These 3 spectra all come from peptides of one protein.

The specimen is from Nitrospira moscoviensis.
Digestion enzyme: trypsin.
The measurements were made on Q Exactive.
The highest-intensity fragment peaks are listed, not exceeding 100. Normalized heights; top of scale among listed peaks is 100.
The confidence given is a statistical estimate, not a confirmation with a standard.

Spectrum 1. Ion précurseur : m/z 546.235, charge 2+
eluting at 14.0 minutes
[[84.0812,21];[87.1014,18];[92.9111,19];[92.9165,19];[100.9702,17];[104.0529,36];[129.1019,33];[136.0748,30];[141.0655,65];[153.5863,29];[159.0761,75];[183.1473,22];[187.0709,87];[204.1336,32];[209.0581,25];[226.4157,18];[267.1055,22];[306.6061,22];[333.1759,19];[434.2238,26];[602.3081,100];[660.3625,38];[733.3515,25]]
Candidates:
* GEGDMPATEGK - 0.99
Fragment annotation: y(2) +GK 204.1336, y(3) +E 333.1759, y(4) +T 434.2238, y(6) +PA 602.3081, y(7) +M 733.3515, b(2) +GE 187.0709, y(1)-H2O 129.1019, a(2) 159.0761, imm(K-NH3) 84.0812, imm(M) 104.0529

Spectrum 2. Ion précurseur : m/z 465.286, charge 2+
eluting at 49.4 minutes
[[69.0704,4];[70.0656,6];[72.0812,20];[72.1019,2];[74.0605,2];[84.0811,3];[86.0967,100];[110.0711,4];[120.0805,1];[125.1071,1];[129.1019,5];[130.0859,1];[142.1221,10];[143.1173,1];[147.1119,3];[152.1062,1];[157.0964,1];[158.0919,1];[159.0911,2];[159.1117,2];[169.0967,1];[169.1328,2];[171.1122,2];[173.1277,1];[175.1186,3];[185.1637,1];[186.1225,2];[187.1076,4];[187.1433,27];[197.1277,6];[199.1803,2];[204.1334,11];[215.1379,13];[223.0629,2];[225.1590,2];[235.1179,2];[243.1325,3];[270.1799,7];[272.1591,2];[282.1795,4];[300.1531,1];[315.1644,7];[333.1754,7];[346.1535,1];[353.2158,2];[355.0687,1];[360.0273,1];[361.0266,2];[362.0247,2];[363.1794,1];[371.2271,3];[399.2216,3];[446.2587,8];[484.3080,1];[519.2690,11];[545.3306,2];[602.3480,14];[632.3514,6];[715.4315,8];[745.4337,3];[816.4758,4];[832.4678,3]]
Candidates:
* ITIGVLEGK - 0.99
Fragment annotation: y(1) +K 147.1119, y(2) +G 204.1334, y(3) +E 333.1754, y(4) +L 446.2587, y(5) +V 545.3306, y(6) +G 602.3480, y(7) +I 715.4315, y(8) +T 816.4758, b(2) +IT 215.1379, b(5) +IGV 484.3080, y(1)-H2O 129.1019, y(1)-NH3 130.0859, y(2)-H2O 186.1225, y(2)-NH3 187.1076, y(3)-H2O 315.1644, b(2)-H2O 197.1277, a(2) 187.1433, IG-CO internal 143.1173, GV internal 157.0964, IG internal 171.1122, LE internal 243.1325, IGV internal 270.1799, TIG internal 272.1591, LEG internal 300.1531, TIGV internal 371.2271, GVLE internal 399.2216, imm(V) 72.0812, imm(T) 74.0605, imm(K-NH3) 84.0811, imm(L/I) 86.0967
Looks chimeric with: VSLIGVGMR (2+, m/z 466.27): y(1) 175.1186, y(3) 363.1794, y(5) 519.2690, y(6) 632.3514, y(7) 745.4337, y(8) 832.4678

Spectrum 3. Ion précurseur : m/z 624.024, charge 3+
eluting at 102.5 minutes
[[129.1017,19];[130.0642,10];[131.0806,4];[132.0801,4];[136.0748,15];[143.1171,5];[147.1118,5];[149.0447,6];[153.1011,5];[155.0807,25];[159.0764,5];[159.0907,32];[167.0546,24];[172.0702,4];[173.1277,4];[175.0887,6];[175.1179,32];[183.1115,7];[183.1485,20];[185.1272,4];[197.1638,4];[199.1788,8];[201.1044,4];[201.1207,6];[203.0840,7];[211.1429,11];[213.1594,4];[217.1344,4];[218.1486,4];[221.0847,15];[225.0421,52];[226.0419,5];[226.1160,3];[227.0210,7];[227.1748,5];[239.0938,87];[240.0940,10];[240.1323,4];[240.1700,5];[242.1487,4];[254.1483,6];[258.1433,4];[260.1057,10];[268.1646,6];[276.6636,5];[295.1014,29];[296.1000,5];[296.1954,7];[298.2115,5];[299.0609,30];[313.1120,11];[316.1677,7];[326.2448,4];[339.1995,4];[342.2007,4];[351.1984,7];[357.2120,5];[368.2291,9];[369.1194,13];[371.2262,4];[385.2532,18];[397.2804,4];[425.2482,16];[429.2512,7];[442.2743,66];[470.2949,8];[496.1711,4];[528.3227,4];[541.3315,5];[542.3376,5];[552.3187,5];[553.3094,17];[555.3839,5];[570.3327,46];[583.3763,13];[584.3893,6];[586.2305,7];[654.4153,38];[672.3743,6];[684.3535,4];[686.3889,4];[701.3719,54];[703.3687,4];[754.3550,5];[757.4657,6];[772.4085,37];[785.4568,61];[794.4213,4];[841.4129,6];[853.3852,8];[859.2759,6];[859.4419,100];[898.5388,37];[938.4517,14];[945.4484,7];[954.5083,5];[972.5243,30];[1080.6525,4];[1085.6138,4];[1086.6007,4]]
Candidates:
* KEVLIAMLLSAMQGPIR - 0.99
Fragment annotation: y(1) +R 175.1179, y(3) +PI 385.2532, y(4) +G 442.2743, y(5) +Q 570.3327, y(6) +M 701.3719, y(7) +A 772.4085, y(8) +S 859.4419, y(9) +L 972.5243, y(10) +L 1085.6138, b(2) +KE 258.1433, b(3) +V 357.2120, b(4) +L 470.2949, b(5) +I 583.3763, b(6) +A 654.4153, b(7) +M 785.4568, b(8) +L 898.5388, y(3)-NH3 368.2291, y(4)-NH3 425.2482, y(5)-NH3 553.3094, y(9)-H2O 954.5083, b(2)-H2O 240.1323, b(3)-H2O 339.1995, b(10)-H2O 1080.6525, a(5) 555.3839, SA-CO internal 131.0806, GP internal 155.0807, SA internal 159.0764, LS-CO internal 173.1277, AM-CO internal 175.0887, LS-H2O internal 183.1115, PI-CO internal 183.1485, IA internal 185.1272, LI-CO internal 199.1788, LS internal 201.1207, AM internal 203.0840, PI internal 211.1429, VL internal 213.1594, LI internal 227.1748, MQ internal 260.1057, GPI internal 268.1646, LIA internal 298.2115, IAM internal 316.1677, VLI internal 326.2448, EVL internal 342.2007, VLIA internal 397.2804, LIAM internal 429.2512

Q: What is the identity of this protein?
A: Multifunctional fusion protein (rplJL, A0A0K2G9H7).

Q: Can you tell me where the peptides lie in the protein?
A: ITIGVLEGK (109-117), KEVLIAMLLSAMQGPIR (133-149), GEGDMPATEGK (175-185).

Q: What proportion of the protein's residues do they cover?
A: Coverage by residue: 37 of 312 (12%).